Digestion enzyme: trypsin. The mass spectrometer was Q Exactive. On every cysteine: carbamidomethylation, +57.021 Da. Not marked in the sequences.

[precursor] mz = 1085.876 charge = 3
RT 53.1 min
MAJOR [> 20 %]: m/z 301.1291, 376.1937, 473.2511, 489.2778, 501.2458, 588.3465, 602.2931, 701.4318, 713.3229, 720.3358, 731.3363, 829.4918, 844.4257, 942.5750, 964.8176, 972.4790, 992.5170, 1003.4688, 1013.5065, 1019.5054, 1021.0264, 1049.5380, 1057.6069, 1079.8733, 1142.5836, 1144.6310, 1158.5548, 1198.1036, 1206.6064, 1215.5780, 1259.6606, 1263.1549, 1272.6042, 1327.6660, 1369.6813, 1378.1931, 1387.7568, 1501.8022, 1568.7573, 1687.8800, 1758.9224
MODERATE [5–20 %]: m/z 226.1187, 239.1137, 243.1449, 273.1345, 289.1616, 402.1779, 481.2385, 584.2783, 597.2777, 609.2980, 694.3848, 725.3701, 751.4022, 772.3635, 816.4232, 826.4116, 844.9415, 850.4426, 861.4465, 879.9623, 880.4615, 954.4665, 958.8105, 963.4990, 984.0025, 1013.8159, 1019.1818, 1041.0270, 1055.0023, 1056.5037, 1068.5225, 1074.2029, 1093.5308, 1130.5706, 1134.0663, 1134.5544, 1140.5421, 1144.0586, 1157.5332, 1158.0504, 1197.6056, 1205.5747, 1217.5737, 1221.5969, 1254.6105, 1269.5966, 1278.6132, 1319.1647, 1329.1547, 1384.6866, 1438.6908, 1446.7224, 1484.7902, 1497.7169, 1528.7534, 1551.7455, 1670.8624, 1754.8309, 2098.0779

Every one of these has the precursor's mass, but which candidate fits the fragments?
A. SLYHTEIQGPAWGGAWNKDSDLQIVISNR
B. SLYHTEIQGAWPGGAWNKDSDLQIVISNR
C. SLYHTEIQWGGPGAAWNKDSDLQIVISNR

The peptide is SLYHTEIQWGGPGAAWNKDSDLQIVISNR (C). Compare the matched b and y ions: 34 for A, 33 for B and 40 for C.

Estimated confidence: confident
Ion assignments:
226.1187	int(PGA)
239.1137	int(HT)
243.1449	int(NK)
273.1345	int(YH-CO)
289.1616	y2+
301.1291	int(YH)
376.1937	y3+
402.1779	int(YHT)
473.2511	a4+
481.2385	int(HTEI)
489.2778	y4+
501.2458	b4+
584.2783	b5-H2O+
588.3465	y5+
597.2777	int(PGAAWN)
602.2931	b5+
694.3848	y12++
701.4318	y6+
713.3229	b6-H2O+
731.3363	b6+
751.4022	y13++
816.4232	a7+
826.4116	b7-H2O+
829.4918	y7+
844.4257	b7+
879.9623	y15++
880.4615	y15++ isotope
942.5750	y8+
954.4665	b8-H2O+
964.8176	y26+++
972.4790	b8+
984.0025	y18-NH3++
992.5170	y18++
1021.0264	y19++
1041.0270	y20-NH3++
1049.5380	y20++
1056.5037	b19++
1057.6069	y9+
1079.8733	p-H2O+++
1130.5706	a9+
1134.0663	y21-NH3++
1140.5421	b9-H2O+
1142.5836	y21++
1144.6310	y10+
1157.5332	b21++
1158.5548	b9+
1197.6056	y22-H2O++
1198.1036	y22-NH3++
1206.6064	y22++
1215.5780	b10+
1259.6606	y11+
1263.1549	y23++
1269.5966	b23-NH3++
1272.6042	b11+
1319.1647	y24-NH3++
1327.6660	y24++
1369.6813	y25-NH3++
1378.1931	y25++
1387.7568	y12+
1446.7224	y26++
1497.7169	b14+
1501.8022	y13+
1568.7573	b15+
1670.8624	y14-NH3+
1687.8800	y14+
1754.8309	b16+
1758.9224	y15+
2098.0779	y20+